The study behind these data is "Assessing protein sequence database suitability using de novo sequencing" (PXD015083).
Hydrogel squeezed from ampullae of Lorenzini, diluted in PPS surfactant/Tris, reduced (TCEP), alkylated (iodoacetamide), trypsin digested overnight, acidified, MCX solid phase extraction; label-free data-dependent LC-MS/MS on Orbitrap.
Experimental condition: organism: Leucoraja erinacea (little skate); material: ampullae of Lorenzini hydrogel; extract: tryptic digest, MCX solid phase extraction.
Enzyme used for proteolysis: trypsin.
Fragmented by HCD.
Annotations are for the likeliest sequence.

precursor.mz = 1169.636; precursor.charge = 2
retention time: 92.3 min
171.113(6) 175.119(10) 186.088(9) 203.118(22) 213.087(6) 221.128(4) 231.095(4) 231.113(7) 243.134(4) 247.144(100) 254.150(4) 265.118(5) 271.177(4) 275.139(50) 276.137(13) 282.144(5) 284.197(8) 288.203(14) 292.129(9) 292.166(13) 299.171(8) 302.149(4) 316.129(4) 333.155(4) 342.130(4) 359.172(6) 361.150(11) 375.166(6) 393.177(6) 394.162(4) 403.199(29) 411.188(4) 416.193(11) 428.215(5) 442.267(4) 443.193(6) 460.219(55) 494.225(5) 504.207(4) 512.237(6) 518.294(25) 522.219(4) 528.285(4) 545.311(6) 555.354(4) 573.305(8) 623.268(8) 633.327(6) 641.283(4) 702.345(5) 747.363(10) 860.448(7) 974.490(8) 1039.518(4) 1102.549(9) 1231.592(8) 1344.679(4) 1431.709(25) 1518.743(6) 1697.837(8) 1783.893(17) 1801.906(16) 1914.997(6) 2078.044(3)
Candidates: unidentified
Measured neutral mass: 2337.257 Da